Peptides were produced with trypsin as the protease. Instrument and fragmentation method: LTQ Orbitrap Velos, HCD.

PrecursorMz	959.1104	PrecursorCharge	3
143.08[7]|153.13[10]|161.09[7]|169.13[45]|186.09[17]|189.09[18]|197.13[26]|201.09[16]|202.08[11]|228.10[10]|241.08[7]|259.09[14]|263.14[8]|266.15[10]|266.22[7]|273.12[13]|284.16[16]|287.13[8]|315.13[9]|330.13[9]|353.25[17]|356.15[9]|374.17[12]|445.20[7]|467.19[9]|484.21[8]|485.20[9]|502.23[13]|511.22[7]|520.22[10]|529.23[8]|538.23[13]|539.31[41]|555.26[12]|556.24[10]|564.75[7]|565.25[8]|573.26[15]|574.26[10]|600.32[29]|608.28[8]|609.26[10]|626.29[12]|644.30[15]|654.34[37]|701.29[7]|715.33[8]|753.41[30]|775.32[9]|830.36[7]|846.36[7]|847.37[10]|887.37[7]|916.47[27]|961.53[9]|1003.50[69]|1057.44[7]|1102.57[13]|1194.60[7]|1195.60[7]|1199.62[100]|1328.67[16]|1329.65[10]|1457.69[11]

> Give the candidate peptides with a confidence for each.
STGQQAAADGSTASNAEEPVSYVDGESLK(+6.02) (0.99)

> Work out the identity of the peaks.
[(153.13, "y1"), (266.22, "y2"), (353.25, "y3"), (539.31, "y5"), (654.34, "y6"), (753.41, "y7"), (916.47, "y8"), (1003.50, "y9"), (1102.57, "y10"), (1199.62, "y11"), (600.32, "y11++"), (1328.67, "y12"), (189.09, "b2"), (374.17, "b4"), (502.23, "b5"), (573.26, "b6"), (644.30, "b7"), (715.33, "b8"), (830.36, "b9"), (228.10, "b3-H2O"), (356.15, "b4-H2O"), (484.21, "b5-H2O"), (485.20, "b5-NH3"), (555.26, "b6-H2O"), (556.24, "b6-NH3"), (626.29, "b7-H2O"), (1057.44, "b12-H2O"), (161.09, "a2"), (143.08, "internal AA"), (169.13, "internal PV-CO"), (186.09, "internal GQ"), (197.13, "internal PV"), (201.09, "internal AE"), (202.08, "internal SN"), (241.08, "internal EE-H2O"), (259.09, "internal EE"), (266.15, "internal PVS-H2O"), (273.12, "internal ASN"), (284.16, "internal PVS"), (287.13, "internal TGQ"), (315.13, "internal NAE"), (330.13, "internal AEE")]

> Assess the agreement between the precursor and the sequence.
The theoretical value, m/z 959.1106, yields a relative error of -0.2 ppm.